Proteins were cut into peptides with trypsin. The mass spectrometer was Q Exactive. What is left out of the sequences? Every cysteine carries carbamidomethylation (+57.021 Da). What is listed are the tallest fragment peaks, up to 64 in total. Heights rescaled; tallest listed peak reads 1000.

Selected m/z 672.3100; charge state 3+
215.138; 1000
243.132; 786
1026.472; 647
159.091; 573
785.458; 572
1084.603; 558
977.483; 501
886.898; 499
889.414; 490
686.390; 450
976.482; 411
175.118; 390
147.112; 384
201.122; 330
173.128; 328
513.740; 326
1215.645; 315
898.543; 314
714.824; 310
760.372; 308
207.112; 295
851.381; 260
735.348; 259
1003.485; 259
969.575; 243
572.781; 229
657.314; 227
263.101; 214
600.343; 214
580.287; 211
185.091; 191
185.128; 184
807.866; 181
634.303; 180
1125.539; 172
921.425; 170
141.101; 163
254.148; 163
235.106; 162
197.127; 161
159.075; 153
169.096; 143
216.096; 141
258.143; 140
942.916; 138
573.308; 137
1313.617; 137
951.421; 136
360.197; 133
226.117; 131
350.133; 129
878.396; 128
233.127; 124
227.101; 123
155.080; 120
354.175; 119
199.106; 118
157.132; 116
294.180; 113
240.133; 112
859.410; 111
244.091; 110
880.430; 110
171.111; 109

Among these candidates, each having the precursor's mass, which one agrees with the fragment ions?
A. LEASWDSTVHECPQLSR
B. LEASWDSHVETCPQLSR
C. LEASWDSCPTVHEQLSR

Best fit: A

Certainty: good
Fragment matches: 175.12 -> y1, 600.34 -> y5, 760.37 -> y6, 889.41 -> y7, 1026.47 -> y8, 513.74 -> y8 2+, 1125.54 -> y9, 1313.62 -> y11, 657.31 -> y11 2+, 714.82 -> y12 2+, 807.87 -> y13 2+, 851.38 -> y14 2+, 886.90 -> y15 2+, 951.42 -> y16 2+, 243.13 -> b2, 215.14 -> a2, 159.08 -> AS internal, 173.13 -> TV-CO internal, 201.12 -> TV internal, 226.12 -> PQ internal, 159.09 -> imm. W